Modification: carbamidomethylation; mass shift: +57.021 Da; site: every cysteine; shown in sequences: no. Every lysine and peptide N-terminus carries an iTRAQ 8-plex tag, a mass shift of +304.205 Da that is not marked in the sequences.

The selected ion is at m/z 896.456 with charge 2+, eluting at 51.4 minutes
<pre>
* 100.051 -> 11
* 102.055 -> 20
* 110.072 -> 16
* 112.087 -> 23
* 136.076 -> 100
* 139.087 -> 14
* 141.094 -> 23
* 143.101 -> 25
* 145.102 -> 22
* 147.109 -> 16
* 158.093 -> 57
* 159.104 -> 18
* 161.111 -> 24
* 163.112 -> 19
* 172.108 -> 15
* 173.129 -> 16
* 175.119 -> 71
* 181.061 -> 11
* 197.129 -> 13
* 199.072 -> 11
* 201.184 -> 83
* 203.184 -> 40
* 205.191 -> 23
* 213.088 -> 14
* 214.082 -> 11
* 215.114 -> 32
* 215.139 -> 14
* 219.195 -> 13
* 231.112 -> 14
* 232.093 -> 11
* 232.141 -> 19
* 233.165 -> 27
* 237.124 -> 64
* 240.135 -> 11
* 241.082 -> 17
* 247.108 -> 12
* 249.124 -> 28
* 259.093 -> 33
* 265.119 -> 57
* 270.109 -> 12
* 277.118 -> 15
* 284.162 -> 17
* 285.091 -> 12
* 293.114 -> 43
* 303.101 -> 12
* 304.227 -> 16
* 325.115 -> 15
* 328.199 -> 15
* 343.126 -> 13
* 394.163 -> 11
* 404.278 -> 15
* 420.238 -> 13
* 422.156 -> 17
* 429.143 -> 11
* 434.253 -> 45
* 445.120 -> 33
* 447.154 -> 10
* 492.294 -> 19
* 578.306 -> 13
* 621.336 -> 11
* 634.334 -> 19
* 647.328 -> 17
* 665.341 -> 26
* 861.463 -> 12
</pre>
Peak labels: y1 = 175.119 | y2 = 232.141 | y4 = 492.294 | y5 = 621.336 | b1 = 434.253 | b3 = 578.306 | b4 = 665.341 | y1-NH3 = 158.093 | y2-NH3 = 215.114 | y3-NH3 = 328.199 | b4-H2O = 647.328 | b6-H2O = 861.463 | int. SGS-H2O = 214.082 | int. SGS = 232.093 | int. TYE = 394.163 | int. YEE = 422.156 | imm. E = 102.055 | imm. R-NH3 = 112.087 | imm. Y = 136.076
Rank 1: ESGSLTYEEFLGR (confidence 0.99)
Theoretical neutral mass: 1790.8993 Da
Matched intensity: 36%
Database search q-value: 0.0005
Order taken from the database: S2-G3, L5-E8, F10-L11

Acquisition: The sample material stems from Rattus rattus. Sample conditions: material: INS-1E insulinoma cells; strain: INS-1E. The proteins underwent trypsin digestion. Spectra from LTQ Orbitrap Velos, fragmentation method HCD.